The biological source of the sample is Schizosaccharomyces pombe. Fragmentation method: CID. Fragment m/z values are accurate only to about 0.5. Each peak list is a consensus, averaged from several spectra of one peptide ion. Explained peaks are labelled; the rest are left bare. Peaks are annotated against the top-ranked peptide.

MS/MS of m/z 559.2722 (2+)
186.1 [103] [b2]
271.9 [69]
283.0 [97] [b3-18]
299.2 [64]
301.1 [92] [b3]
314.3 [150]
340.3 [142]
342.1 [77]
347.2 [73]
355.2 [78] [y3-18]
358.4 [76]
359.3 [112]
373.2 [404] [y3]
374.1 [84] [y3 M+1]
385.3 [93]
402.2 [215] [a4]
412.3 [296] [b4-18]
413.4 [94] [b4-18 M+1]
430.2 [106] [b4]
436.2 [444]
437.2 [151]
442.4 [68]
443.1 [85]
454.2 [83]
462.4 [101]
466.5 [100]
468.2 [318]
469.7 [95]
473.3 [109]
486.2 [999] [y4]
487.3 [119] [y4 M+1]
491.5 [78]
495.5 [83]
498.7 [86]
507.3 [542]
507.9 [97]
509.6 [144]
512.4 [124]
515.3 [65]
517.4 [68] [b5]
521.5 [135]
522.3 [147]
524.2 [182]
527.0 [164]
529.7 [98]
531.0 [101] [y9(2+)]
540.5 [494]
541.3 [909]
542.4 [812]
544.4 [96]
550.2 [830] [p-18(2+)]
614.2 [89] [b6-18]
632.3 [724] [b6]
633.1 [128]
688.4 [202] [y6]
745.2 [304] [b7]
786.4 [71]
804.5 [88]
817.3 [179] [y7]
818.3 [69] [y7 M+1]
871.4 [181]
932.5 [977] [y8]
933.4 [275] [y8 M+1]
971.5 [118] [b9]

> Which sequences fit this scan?
1) GKDESDLPEK	0.99